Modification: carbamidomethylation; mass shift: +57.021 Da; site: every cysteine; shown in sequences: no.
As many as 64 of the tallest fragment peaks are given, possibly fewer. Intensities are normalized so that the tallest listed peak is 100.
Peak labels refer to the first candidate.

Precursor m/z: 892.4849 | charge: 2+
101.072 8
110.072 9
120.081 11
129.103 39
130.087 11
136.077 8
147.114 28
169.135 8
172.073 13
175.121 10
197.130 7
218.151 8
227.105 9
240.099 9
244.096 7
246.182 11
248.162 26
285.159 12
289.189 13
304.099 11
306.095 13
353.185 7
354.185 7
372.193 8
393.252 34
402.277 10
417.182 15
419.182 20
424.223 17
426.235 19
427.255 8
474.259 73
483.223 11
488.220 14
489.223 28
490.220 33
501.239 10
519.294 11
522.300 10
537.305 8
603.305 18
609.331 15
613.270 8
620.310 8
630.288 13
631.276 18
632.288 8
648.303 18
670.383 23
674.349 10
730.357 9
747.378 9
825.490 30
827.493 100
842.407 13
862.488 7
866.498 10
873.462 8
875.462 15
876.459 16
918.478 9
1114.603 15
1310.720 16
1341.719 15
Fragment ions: 147.114 (y1 +K), 248.162 (y2 +T), 474.259 (y4 +PE), 670.383 (y6 +PV), 866.498 (y8 +PV), 1341.719 (y12), 918.478 (b8), 1114.603 (b10 +PV), 1310.720 (b12 +PV), 129.103 (y1-H2O), 130.087 (y1-NH3), 426.235 (b4-NH3), 522.300 (b5-H2O), 393.252 (int PVPV), 136.077 (immonium Y)
Proposed peptides:
1) KSINPNYTPVPVPETK, probability 90%
Mass error: +2.0 ppm
Share of listed intensity explained: 33%
Protein match: Pyruvate decarboxylase (PDC11, P83779)
Position in protein: 341-356
Organism: Candida albicans
Observed mass: 1782.955 Da

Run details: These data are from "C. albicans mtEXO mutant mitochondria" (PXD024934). The sample analysed here came from Candida albicans. Sample details: material: isolated mitochondria; extract: FASP trypsin digest. Protein cleavage by trypsin. How were the spectra acquired? On LTQ Orbitrap Elite, using HCD.